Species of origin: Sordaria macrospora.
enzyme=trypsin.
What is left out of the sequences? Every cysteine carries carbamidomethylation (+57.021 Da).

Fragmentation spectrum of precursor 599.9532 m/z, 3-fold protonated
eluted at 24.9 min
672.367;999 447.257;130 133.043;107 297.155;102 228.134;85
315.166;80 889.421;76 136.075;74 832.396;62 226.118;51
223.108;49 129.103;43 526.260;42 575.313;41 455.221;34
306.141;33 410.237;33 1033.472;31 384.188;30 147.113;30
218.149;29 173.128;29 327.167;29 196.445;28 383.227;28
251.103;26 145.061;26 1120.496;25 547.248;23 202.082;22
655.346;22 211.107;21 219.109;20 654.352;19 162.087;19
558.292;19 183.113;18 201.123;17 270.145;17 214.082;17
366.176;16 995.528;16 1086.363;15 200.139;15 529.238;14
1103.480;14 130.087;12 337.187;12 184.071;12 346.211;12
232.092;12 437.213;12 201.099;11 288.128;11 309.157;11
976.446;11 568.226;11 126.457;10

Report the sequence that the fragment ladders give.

The precursor is at m/z 599.9532, its charge is 3+, and its neutral mass is 1796.838 Da.

y series, C-terminal end first, starting from the mass of water plus a proton (19.018):
y1 147.113: +128.095 = K
y2 218.149: +71.036 = A
y3 346.211: +128.062 = Q
y4 447.257: +101.046 = T
y5 575.313: +128.056 = Q
y6 672.367: +97.054 = P
y7 832.396: +160.029 = C(+57.02)
y8 889.421: +57.025 = G
y9 976.446: +87.025 = S
y10 1033.472: +57.026 = G
y11 1120.496: +87.024 = S
Final y -> MH+: 677.35 = a stretch that the mass alone does not identify

We read the b series from the N-terminus, starting from a proton (1.007):
b2 228.134: +227.127 = tentatively A + R, or L/I + N, or Q + V, order unknown
b3 315.166: +87.032 = S

Given the precursor mass, the b ion at 315.166 and the y ion at 1120.496 break bonds that are 363.19 apart: a stretch that the mass alone does not identify

So far the sequence reads <gap 227.127>S<gap 363.19>SGSGCPQTQAK, with masses in place of the unread parts.

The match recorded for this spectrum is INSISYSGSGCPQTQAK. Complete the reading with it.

227.127: IN, 227.127 by calculation
363.19: ISY, 363.179 by calculation
Its calculated mass is 1796.836 Da, and the precursor gives 1796.838.

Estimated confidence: 99%
Ion assignments:
ion	m/z
y6	672.37
y4	447.26
immonium C(cam)	133.04
b3-H2O	297.16
b2	228.13
b3	315.17
y8	889.42
immonium Y	136.08
y7	832.40
internal PQ	226.12
internal SY-CO	223.11
y1-H2O	129.10
internal PQTQA	526.26
y5	575.31
b4-H2O	410.24
y10	1033.47
y1	147.11
y2	218.15
internal PQT	327.17
internal SY	251.10
internal SG	145.06
y11	1120.50
internal NS	202.08
y6-NH3	655.35
b2-NH3	211.11
y6-H2O	654.35
y5-NH3	558.29
y2-NH3	201.12
internal SGS-H2O	214.08
a2	200.14
y11-NH3	1103.48
y1-NH3	130.09
internal NS-H2O	184.07
y3	346.21
internal SGS	232.09
internal PQT-H2O	309.16
y9	976.45